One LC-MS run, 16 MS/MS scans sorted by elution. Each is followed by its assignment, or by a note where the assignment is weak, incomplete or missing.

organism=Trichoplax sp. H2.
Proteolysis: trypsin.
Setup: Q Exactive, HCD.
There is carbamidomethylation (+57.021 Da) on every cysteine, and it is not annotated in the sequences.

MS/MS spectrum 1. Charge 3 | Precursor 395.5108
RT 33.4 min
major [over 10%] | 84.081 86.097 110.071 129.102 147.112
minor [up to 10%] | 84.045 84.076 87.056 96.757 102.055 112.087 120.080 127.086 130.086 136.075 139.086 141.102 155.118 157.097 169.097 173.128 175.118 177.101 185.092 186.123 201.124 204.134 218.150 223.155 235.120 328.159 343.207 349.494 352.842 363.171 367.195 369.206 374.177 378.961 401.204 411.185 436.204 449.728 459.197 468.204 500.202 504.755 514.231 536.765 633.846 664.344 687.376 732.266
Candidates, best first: {"GKGGSM(ox)HM(ox)YGK": "99%"}
Modifications: oxidation on M6 and oxidation on M8
Intensity explained: 69%
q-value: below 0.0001
Neutral mass: 1183.511 Da
Order not fixed by the main ion series: G1-K2, G3-H7
Matched peaks:
* 84.081 = imm K-NH3
* 110.071 = imm H
* 129.102 = y1-H2O
* 130.086 = y1-NH3
* 136.075 = imm Y
* 147.112 = y1
* 169.097 = b2-NH3
* 186.123 = b2
* 204.134 = y2
* 367.195 = y3
* 374.177 = precursor-CH4SO^3
* 468.204 = y9-CH4SO^2
* 500.202 = y9^2
* 514.231 = y4

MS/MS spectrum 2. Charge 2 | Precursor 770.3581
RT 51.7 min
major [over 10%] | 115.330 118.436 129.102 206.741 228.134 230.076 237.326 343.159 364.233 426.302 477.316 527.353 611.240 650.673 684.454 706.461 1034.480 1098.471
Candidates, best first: {"LNDVTTSNSSM(ox)AAGR": "60%"}
Neutral mass: 1538.702 Da
Matched peaks:
* 228.134 = b2
* 343.159 = b3
* 1034.480 = y11-CH4SO
* 1098.471 = y11

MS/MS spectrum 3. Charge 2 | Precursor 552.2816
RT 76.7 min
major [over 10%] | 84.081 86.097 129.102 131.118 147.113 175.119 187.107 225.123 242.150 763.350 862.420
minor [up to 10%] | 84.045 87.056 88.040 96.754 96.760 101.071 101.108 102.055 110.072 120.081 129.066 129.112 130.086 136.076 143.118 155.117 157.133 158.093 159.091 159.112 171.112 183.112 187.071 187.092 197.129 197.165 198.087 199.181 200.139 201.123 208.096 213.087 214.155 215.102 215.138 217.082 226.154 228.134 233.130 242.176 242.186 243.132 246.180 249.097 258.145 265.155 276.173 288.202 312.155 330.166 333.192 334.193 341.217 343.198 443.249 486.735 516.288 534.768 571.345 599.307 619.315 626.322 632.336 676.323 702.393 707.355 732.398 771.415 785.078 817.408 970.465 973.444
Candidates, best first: {"LQVSCNNLR": "90%"}
Modifications: only the fixed ones
Intensity explained: 42%
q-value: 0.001
Neutral mass: 1102.549 Da
Order not fixed by the main ion series: L1-Q2
Matched peaks:
* 84.045 = imm Q-NH3
* 86.097 = imm L/I
* 87.056 = imm N
* 101.071 = imm Q
* 129.112 = imm R
* 158.093 = y1-NH3
* 175.119 = y1
* 214.155 = a2
* 225.123 = b2-NH3
* 242.150 = b2
* 288.202 = y2
* 341.217 = b3
* 486.735 = y8-H2O^2
* 516.288 = y4
* 676.323 = y5
* 763.350 = y6
* 862.420 = y7
* 973.444 = y8-NH3

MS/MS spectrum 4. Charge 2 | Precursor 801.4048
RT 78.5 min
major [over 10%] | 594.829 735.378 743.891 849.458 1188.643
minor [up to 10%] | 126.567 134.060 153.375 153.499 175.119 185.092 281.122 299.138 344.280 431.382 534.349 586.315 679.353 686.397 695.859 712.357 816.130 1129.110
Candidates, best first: {"DPSNPNKGIFTQQR": "90%"}
Modifications: none
Intensity explained: 74%
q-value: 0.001
Neutral mass: 1600.795 Da
Order not fixed by the main ion series: P2-N4, P5-K7, G8-I9, F10-Q13
Matched peaks:
* 175.119 = y1
* 185.092 = a2
* 586.315 = y10-NH3^2
* 594.829 = y10^2
* 679.353 = y5
* 735.378 = y13-NH3^2
* 743.891 = y13^2
* 849.458 = y7
* 1188.643 = y10

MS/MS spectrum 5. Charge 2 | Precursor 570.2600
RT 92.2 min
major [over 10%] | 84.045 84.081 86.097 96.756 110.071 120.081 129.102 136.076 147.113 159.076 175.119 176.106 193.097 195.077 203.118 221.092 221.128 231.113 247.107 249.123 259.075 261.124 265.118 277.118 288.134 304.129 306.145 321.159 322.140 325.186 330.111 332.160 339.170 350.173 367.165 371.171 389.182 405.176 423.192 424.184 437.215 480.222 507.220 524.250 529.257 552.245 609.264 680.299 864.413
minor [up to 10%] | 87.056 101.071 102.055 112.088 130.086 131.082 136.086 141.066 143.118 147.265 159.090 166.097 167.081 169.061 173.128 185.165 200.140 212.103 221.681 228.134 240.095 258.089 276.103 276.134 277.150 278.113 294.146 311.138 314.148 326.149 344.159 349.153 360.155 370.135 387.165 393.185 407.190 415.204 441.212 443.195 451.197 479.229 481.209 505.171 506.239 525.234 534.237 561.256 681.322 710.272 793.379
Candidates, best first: {"QM(ox)AIAGDFDR": "99%"}
Modifications: oxidation on M2
Intensity explained: 23%
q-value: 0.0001
Neutral mass: 1138.505 Da
Order not fixed by the main ion series: F8-D9
Matched peaks:
* 84.045 = imm Q-NH3
* 86.097 = imm L/I
* 101.071 = a1
* 112.088 = imm R-NH3
* 120.081 = imm F
* 175.119 = y1
* 212.103 = b2-CH4SO
* 258.089 = b2-H2O
* 259.075 = b2-NH3
* 276.103 = b2
* 330.111 = b3-NH3
* 437.215 = y3
* 443.195 = b4-NH3
* 506.239 = y9^2
* 534.237 = y4-H2O
* 552.245 = y4
* 561.256 = precursor-H2O^2
* 609.264 = y5
* 680.299 = y6
* 793.379 = y7
* 864.413 = y8

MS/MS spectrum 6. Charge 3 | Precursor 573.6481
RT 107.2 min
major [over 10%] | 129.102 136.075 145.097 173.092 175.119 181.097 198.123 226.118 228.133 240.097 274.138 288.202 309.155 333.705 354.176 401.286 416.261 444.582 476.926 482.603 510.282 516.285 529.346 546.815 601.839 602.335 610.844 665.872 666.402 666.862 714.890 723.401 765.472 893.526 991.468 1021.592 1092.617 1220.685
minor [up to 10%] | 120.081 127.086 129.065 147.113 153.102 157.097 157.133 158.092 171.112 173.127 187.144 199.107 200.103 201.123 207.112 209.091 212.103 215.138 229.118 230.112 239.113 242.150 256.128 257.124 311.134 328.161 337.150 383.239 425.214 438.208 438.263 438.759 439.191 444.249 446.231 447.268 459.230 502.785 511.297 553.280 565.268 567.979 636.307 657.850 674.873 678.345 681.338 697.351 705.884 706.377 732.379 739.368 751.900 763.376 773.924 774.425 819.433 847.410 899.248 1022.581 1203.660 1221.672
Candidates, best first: {"TATPQQAQQVHLQLR": "99%"}
Modifications: none
Intensity explained: 71%
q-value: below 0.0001
Neutral mass: 1717.922 Da
Order not fixed by the main ion series: T1-A2
Matched peaks:
* 145.097 = a2
* 158.092 = y1-NH3
* 171.112 = int TP-CO
* 173.092 = b2
* 175.119 = y1
* 181.097 = int TP-H2O
* 198.123 = int PQ-CO
* 199.107 = int TP
* 200.103 = int QA
* 226.118 = int PQ
* 228.133 = int QV
* 242.150 = int LQ
* 256.128 = b3-H2O
* 257.124 = int QQ
* 274.138 = b3
* 288.202 = y2
* 328.161 = int QQA
* 333.705 = y5^2
* 354.176 = int PQQ
* 383.239 = y6^2
* 416.261 = y3
* 425.214 = int PQQA
* 438.759 = y7-NH3^2
* 447.268 = y7^2
* 482.603 = y12^3
* 502.785 = y8-NH3^2
* 511.297 = y8^2
* 516.285 = y13^3
* 529.346 = y4
* 546.815 = y9^2
* 602.335 = y10-NH3^2
* 610.844 = y10^2
* 666.402 = y5
* 674.873 = y11^2
* 714.890 = y12-NH3^2
* 723.401 = y12^2
* 765.472 = y6
* 773.924 = y13^2
* 774.425 = y13^2 isotope
* 893.526 = y7
* 1021.592 = y8
* 1092.617 = y9
* 1203.660 = y10-NH3
* 1220.685 = y10

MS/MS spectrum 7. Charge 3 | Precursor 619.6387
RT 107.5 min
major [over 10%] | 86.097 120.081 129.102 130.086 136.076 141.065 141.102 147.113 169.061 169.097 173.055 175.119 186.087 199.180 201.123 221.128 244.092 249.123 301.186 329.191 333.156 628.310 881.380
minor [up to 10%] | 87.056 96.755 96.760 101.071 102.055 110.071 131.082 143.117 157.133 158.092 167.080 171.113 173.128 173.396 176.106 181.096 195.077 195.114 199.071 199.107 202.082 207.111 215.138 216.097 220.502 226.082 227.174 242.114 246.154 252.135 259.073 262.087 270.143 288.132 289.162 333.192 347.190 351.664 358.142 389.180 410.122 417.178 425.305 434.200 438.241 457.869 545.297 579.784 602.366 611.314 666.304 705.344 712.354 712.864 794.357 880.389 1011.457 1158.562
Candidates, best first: {"ANFTPAPPEVQDKDAEK": "99%"}
Modifications: none
Intensity explained: 40%
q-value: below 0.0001
Neutral mass: 1855.894 Da
Order not fixed by the main ion series: A1-N2, P5-A6, P8-Q11, D12-D14, A15-E16
Matched peaks:
* 87.056 = imm N
* 101.071 = imm Q
* 102.055 = imm E
* 120.081 = imm F
* 129.102 = y1-H2O
* 130.086 = y1-NH3
* 147.113 = y1
* 158.092 = a2
* 169.061 = b2-NH3
* 186.087 = b2
* 252.135 = int TPA-H2O
* 270.143 = int TPA
* 333.156 = b3
* 347.190 = y3
* 417.178 = b4-NH3
* 434.200 = b4
* 579.784 = y10^2
* 628.310 = y11^2
* 666.304 = int PPEVQD
* 705.344 = y6
* 712.354 = y13^2
* 1158.562 = y10

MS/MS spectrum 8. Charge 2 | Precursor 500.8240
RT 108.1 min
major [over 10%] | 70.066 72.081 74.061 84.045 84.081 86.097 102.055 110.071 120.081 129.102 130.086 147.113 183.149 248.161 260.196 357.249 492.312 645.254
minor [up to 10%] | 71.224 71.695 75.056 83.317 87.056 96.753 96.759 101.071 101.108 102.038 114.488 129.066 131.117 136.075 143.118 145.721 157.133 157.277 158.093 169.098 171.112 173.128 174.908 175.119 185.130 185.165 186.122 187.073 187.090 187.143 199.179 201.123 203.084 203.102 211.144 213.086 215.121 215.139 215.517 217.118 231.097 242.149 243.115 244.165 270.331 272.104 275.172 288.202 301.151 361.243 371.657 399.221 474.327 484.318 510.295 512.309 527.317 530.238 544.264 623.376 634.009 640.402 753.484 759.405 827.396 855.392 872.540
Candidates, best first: {"KGDLIILTK": "99%"}
Modifications: none
Intensity explained: 50%
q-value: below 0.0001
Neutral mass: 999.633 Da
Order not fixed by the main ion series: none
Matched peaks:
* 74.061 = imm T
* 84.081 = imm K-NH3
* 86.097 = imm L/I
* 101.108 = a1
* 129.102 = y1-H2O
* 130.086 = y1-NH3
* 147.113 = y1
* 169.098 = b2-NH3
* 186.122 = b2
* 248.161 = y2
* 301.151 = b3
* 361.243 = y3
* 399.221 = int GDLI
* 474.327 = y4
* 492.312 = precursor-NH3^2
* 510.295 = b5-NH3
* 527.317 = b5
* 623.376 = b6-NH3
* 640.402 = b6
* 753.484 = b7
* 872.540 = y8

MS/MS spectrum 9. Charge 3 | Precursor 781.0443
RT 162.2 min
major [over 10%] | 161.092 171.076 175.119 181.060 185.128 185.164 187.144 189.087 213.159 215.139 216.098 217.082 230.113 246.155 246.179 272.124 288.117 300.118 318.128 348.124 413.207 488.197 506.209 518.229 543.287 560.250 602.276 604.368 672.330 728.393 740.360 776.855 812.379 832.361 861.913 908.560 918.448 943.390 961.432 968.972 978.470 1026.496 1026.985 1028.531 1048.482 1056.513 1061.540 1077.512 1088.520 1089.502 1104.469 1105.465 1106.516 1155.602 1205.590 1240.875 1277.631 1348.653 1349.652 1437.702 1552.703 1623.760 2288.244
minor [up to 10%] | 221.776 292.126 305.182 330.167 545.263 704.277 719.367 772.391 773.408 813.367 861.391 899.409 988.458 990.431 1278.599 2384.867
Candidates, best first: {"STTDTIVADTMVQGSDDTEKVK": "99%"}
Modifications: none
Intensity explained: 46%
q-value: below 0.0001
Neutral mass: 2340.111 Da
Order not fixed by the main ion series: S1-T2, T10-M11, G14-D17, T18-K20, V21-K22
Matched peaks:
* 161.092 = a2
* 171.076 = b2-H2O
* 189.087 = b2
* 246.179 = y2
* 272.124 = b3-H2O
* 288.117 = int ADT
* 300.118 = int TTD-H2O
* 318.128 = int TTD
* 330.167 = int DTI
* 348.124 = int DTM
* 488.197 = b5-H2O
* 506.209 = b5
* 545.263 = y10-NH3^2
* 604.368 = y5
* 776.855 = y14^2
* 812.379 = y15^2
* 861.913 = y16^2
* 918.448 = y17^2
* 961.432 = y9-NH3
* 968.972 = y18^2
* 978.470 = y9
* 1026.496 = y19^2
* 1048.482 = b20^2
* 1088.520 = y10-H2O
* 1089.502 = y10-NH3
* 1106.516 = y10
* 1205.590 = y11
* 1437.702 = y13
* 1552.703 = y14
* 1623.760 = y15

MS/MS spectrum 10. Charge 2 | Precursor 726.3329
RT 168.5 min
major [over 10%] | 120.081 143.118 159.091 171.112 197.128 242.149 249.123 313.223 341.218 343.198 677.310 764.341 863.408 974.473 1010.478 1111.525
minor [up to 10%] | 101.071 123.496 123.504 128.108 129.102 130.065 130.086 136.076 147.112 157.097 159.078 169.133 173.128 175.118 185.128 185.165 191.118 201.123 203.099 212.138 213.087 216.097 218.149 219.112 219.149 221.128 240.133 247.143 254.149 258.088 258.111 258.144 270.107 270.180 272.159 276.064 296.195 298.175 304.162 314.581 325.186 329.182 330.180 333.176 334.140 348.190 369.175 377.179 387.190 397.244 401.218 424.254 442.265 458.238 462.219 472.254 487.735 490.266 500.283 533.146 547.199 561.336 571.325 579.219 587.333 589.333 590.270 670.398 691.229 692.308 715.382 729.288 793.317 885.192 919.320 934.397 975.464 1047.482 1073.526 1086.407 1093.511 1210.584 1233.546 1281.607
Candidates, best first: {"FADALNQICDER": "90%"}
Modifications: only the fixed ones
Intensity explained: 8%
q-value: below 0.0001
Neutral mass: 1450.651 Da
Order not fixed by the main ion series: F1-A2, N6-Q7, C9-D10
Matched peaks:
* 101.071 = imm Q
* 120.081 = imm F
* 175.118 = y1
* 191.118 = a2
* 219.112 = b2
* 304.162 = y2
* 334.140 = b3
* 579.219 = y4
* 692.308 = y5
* 934.397 = y7
* 1047.482 = y8
* 1233.546 = y10
Likely co-fragmented peptide: GLAVTFVSSQEDAK (2+, m/z 726.37): y1 147.112, b2 171.112, y2 218.149, b3 242.149, y3 333.176, b4 341.218, b5 442.265, y4 462.219, b6 589.333, y6 677.310, y7 764.341, y8 863.408, y9 1010.478, y10 1111.525

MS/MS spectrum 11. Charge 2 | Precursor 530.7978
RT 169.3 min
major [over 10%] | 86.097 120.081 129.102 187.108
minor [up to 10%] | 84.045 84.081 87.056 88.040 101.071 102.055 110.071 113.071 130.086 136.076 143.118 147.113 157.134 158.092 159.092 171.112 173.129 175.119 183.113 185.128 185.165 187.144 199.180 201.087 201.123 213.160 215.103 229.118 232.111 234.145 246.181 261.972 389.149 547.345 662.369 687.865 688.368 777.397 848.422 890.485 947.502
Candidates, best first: {"IGIDDTSLVK": "99%"}
Modifications: none
Intensity explained: 65%
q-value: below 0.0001
Neutral mass: 1059.581 Da
Order not fixed by the main ion series: T6-L8
Matched peaks:
* 84.081 = imm K-NH3
* 86.097 = imm L/I
* 88.040 = imm D
* 129.102 = y1-H2O
* 130.086 = y1-NH3
* 143.118 = a2
* 147.113 = y1
* 171.112 = b2
* 173.129 = int SL-CO
* 183.113 = int SL-H2O
* 185.165 = int LV-CO
* 201.123 = int SL
* 213.160 = int LV
* 229.118 = int ID
* 246.181 = y2
* 547.345 = y5
* 662.369 = y6
* 777.397 = y7
* 890.485 = y8
* 947.502 = y9

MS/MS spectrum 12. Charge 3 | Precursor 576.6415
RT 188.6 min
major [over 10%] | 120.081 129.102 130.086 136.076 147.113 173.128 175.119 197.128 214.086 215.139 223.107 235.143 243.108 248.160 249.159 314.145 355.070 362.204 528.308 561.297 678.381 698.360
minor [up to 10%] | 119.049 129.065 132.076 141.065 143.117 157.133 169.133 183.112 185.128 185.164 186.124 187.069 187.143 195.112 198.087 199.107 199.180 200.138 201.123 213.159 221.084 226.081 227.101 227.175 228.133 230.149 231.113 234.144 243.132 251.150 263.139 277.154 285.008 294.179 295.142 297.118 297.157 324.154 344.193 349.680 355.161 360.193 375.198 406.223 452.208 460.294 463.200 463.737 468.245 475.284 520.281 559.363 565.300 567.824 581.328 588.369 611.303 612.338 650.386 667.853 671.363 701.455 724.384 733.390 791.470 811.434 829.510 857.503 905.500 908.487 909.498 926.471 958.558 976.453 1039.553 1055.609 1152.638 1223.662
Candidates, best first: {"YVNQALLDLHSVAER": "99%"}
Modifications: none
Intensity explained: 33%
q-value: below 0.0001
Neutral mass: 1726.903 Da
Order not fixed by the main ion series: Y1-V2, N3-Q4, S11-V12, A13-E14
Matched peaks:
* 136.076 = imm Y
* 175.119 = y1
* 235.143 = a2
* 263.139 = b2
* 314.145 = int NQA
* 349.680 = y6^2
* 375.198 = y3
* 406.223 = y7^2
* 463.737 = y8^2
* 520.281 = y9^2
* 561.297 = y5
* 567.824 = y10-H2O^2
* 612.338 = y11^2
* 667.853 = y12-NH3^2
* 698.360 = y6
* 724.384 = y13-H2O^2
* 733.390 = y13^2
* 811.434 = y7
* 926.471 = y8
* 1039.553 = y9
* 1152.638 = y10
* 1223.662 = y11

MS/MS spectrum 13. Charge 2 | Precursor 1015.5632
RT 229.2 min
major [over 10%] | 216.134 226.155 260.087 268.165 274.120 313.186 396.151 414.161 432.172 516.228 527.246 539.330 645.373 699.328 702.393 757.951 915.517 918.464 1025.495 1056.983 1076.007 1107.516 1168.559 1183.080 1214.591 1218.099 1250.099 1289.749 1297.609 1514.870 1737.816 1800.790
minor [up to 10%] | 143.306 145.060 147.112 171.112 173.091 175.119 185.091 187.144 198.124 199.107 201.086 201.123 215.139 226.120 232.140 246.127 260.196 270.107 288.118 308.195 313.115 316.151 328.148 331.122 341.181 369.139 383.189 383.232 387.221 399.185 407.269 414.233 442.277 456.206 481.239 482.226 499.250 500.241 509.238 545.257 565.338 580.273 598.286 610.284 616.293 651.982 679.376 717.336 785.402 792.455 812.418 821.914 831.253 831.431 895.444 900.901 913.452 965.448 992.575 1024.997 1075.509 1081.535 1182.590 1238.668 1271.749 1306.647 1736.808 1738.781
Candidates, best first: {"AESLDPKPTVTVINTGFLK": "99%"}
Modifications: none
Intensity explained: 24%
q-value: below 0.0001
Neutral mass: 2029.112 Da
Order not fixed by the main ion series: A1-E2, L4-D5, P6-K7, P8-V10, T11-V12, T15-G16
Matched peaks:
* 147.112 = y1
* 173.091 = a2
* 201.086 = b2
* 260.196 = y2
* 270.107 = b3-H2O
* 288.118 = b3
* 316.151 = int SLD
* 341.181 = int DPK
* 383.189 = b4-H2O
* 407.269 = y3
* 516.228 = b5
* 565.338 = y5
* 645.373 = y12^2
* 679.376 = y6
* 757.951 = y14^2
* 792.455 = y7
* 812.418 = b16^2
* 915.517 = y17^2
* 992.575 = y9
* 1238.668 = b12
* 1271.749 = y12-H2O
* 1289.749 = y12
* 1514.870 = y14
Likely co-fragmented peptide: SGDATIATLTPSKPM(ox)CVESYSEYPPLGR (3+, m/z 1015.15): b2 145.060, y1 175.119, y2 232.140, b3 260.087, b4 331.122, b5 432.172, y4 442.277, y5 539.330, b6 545.257, b7 616.293, y6 702.393, b8 717.336, y7 831.431, y8 918.464, y9 1081.535, y10 1168.559, y11 1297.609, y15 1800.790

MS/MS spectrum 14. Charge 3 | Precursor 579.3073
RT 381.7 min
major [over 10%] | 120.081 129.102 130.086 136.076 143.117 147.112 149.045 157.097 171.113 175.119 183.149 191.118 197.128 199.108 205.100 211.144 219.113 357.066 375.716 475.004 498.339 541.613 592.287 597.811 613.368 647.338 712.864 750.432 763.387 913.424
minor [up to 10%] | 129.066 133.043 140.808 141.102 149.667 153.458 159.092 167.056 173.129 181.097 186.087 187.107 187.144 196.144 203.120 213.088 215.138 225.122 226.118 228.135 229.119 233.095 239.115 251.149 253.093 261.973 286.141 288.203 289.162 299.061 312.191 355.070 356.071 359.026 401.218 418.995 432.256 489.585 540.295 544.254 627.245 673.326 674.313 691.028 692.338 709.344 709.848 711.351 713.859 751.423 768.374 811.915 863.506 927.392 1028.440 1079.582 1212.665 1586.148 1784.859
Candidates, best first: {"LPTMVDSELHDPLLR": "99%"}
Modifications: none
Intensity explained: 38%
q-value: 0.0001
Neutral mass: 1734.900 Da
Order not fixed by the main ion series: S7-E8, P12-L13
Matched peaks:
* 175.119 = y1
* 183.149 = a2
* 211.144 = b2
* 288.203 = y2
* 312.191 = b3
* 375.716 = y6^2
* 432.256 = y7^2
* 498.339 = y4
* 540.295 = y9^2
* 541.613 = y14^3
* 597.811 = y10^2
* 613.368 = y5
* 647.338 = y11^2
* 712.864 = y12^2
* 750.432 = y6
* 763.387 = y13^2
* 811.915 = y14^2
* 863.506 = y7
* 1079.582 = y9

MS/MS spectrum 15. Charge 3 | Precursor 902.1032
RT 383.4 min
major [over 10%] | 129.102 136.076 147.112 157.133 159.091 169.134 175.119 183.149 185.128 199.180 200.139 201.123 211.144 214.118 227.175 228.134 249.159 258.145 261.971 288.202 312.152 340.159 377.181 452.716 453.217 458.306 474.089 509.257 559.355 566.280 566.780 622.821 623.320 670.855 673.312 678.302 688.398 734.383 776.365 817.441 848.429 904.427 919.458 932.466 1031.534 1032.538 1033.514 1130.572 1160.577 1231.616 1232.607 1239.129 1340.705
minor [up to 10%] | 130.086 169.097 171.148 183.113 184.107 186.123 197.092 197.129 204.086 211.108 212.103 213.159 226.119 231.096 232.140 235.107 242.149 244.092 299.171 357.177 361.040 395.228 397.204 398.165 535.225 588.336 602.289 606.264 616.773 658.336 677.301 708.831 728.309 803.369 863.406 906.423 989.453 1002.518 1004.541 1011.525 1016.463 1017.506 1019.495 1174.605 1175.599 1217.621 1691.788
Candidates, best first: {"VNYPQSNWDQLAAALNANPNQFTK": "90%"}
Modifications: none
Intensity explained: 24%
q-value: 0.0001
Neutral mass: 2703.288 Da
Order not fixed by the main ion series: V1-N2, P4-Q5, S6-N7, D9-A13, A14-L15, P19-Q21, F22-T23
Matched peaks:
* 129.102 = y1-H2O
* 130.086 = y1-NH3
* 136.076 = imm Y
* 147.112 = y1
* 159.091 = imm W
* 186.123 = a2
* 197.092 = b2-NH3
* 214.118 = b2
* 299.171 = int ALN
* 340.159 = int PNQ
* 357.177 = int DQL
* 377.181 = b3
* 395.228 = y3
* 602.289 = b5
* 734.383 = y6
* 803.369 = b7
* 848.429 = y7
* 919.458 = y8
* 989.453 = b8
* 1016.463 = y9-NH3
* 1033.514 = y9
* 1217.621 = y11

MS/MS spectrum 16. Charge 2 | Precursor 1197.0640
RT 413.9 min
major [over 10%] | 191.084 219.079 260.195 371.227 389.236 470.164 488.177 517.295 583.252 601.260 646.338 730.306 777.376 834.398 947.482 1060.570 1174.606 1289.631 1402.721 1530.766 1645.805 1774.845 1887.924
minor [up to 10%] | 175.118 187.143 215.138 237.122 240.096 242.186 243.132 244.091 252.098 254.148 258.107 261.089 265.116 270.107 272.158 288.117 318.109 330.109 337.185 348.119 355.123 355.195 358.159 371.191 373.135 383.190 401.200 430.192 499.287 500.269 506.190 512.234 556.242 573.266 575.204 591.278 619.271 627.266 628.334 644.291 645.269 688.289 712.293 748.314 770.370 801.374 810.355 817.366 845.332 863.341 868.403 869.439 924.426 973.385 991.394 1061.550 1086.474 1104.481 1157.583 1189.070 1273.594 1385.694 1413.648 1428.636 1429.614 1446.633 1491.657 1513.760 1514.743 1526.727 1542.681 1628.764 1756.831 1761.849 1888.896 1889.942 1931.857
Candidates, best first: {"SMEGTLEDQLDNLLGMEQEIK": "99%"}
Modifications: none
Intensity explained: 79%
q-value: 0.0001
Neutral mass: 2392.113 Da
Order not fixed by the main ion series: S1-M2, G4-T5, I20-K21
Matched peaks:
* 187.143 = int TL-CO
* 191.084 = a2
* 215.138 = int TL
* 219.079 = b2
* 240.096 = int EQ-H2O
* 242.186 = y2-H2O
* 243.132 = int LE
* 244.091 = int DQ
* 254.148 = int GTL-H2O
* 258.107 = int EQ
* 260.195 = y2
* 261.089 = int ME
* 270.107 = int EGT-H2O
* 272.158 = int GTL
* 288.117 = int EGT
* 318.109 = int MEG
* 330.109 = b3-H2O
* 348.119 = b3
* 355.123 = int EDQ-H2O
* 358.159 = int LED
* 371.191 = int QEI
* 371.227 = y3-H2O
* 373.135 = int EDQ
* 389.236 = y3
* 401.200 = int EGTL
* 488.177 = b5-H2O
* 499.287 = y4-H2O
* 500.269 = y4-NH3
* 506.190 = b5
* 517.295 = y4
* 591.278 = a6
* 601.260 = b6-H2O
* 619.271 = b6
* 646.338 = y5
* 730.306 = b7-H2O
* 748.314 = b7
* 777.376 = y6
* 817.366 = y7-NH3
* 834.398 = y7
* 845.332 = b8-H2O
* 863.341 = b8
* 947.482 = y8
* 973.385 = b9-H2O
* 991.394 = b9
* 1060.570 = y9
* 1086.474 = b10-H2O
* 1104.481 = b10
* 1157.583 = y10-NH3
* 1174.606 = y10
* 1289.631 = y11
* 1385.694 = y12-NH3
* 1402.721 = y12
* 1429.614 = b13-NH3
* 1446.633 = b13
* 1513.760 = y13-NH3
* 1530.766 = y13
* 1542.681 = b14-NH3
* 1628.764 = y14-NH3
* 1645.805 = y14
* 1756.831 = y15-H2O
* 1774.845 = y15
* 1887.924 = y16